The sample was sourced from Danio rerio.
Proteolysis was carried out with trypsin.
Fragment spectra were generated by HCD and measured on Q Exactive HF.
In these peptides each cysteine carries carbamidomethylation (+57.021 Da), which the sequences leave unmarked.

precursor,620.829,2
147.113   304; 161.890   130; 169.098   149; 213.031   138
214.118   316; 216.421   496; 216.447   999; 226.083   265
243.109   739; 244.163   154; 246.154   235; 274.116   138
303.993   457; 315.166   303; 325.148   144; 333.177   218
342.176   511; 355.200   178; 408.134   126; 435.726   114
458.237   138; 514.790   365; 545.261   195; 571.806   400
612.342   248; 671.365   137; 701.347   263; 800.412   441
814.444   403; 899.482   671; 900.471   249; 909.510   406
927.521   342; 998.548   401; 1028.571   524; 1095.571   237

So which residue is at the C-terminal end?
The residue is lysine (K).

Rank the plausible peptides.
  NQVVEVEAQPK	0.99

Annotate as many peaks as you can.
ion	m/z
y1	147.113
y2	244.163
y6	671.365
y7	800.412
y8	899.482
y9	998.548
b2	243.109
b3	342.176
y3-NH3	355.200
b2-NH3	226.083
b3-NH3	325.148

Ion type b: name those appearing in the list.
b2 and b3.

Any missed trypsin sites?
Missed sites: 0.

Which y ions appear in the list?
y1, y2, y6, y7, y8 and y9.

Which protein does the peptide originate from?
Sodium/potassium/calcium exchanger 2 isoform X1 (LOC571043, A0AC58G235), residues 266 to 276.